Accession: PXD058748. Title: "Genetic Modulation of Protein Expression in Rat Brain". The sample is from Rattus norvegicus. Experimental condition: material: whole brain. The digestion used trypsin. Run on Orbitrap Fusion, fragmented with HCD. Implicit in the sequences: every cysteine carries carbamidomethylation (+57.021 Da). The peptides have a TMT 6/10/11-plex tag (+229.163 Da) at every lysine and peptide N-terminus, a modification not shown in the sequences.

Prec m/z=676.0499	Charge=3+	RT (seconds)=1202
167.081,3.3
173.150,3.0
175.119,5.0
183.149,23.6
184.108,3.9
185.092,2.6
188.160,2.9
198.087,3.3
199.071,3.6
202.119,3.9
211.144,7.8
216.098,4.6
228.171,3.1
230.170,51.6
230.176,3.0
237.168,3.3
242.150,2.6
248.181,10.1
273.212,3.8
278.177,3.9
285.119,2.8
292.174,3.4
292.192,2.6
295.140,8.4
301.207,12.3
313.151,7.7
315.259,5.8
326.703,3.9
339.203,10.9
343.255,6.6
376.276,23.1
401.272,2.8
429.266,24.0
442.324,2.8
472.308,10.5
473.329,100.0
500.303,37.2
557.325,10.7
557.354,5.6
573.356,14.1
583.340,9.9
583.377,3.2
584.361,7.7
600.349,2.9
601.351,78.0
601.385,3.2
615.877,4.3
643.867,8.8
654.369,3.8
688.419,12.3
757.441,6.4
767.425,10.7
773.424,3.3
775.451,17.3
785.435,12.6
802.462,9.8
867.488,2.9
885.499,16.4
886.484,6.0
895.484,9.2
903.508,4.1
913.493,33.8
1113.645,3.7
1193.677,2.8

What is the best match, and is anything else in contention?
AQATPSQPLQSSQPK, probability 99%

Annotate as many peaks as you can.
473.329 is y(2)+; 601.351 is b(4)+; 230.170 is intact tag; 500.303 is b(3)+; 913.493 is b(7)+; 429.266 is b(2)+; 183.149 is int PL-CO; 376.276 is y(1)+; 775.451 is y(5)+; 885.499 is y(6)-H2O+; 573.356 is a(4)+; 785.435 is b(6)+; 301.207 is b(1)+; 688.419 is y(4)+; 339.203 is int QPL; 767.425 is b(6)-H2O+; 557.325 is y(8)++; 472.308 is a(3)+; 583.340 is b(4)-H2O+; 895.484 is b(7)-H2O+; 295.140 is int PSQ-H2O; 211.144 is int PL; 584.361 is y(3)-NH3+; 313.151 is int PSQ; 757.441 is y(5)-H2O+; 886.484 is y(6)-NH3+; 216.098 is int SQ; 903.508 is y(6)+; 273.212 is a(1)+; 1113.645 is y(8)+; 237.168 is y(2)++; 198.087 is int SQ-H2O; 167.081 is int PS-H2O; 601.385 is y(3)+; 583.377 is y(3)-H2O+; 401.272 is a(2)+; 185.092 is int PS; 242.150 is int LQ

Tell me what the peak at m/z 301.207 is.
Ion b(1)+ is the peak at m/z 301.207: the first residue (A), charge 1+.

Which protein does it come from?
AP2-associated protein kinase 1 (Aak1, P0C1X8), residues 419 to 433; the same sequence is also encoded elsewhere (other genes: 1).

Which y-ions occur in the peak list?
y1, y2, y3, y4, y5, y6 and y8.

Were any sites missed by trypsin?
The peptide contains none.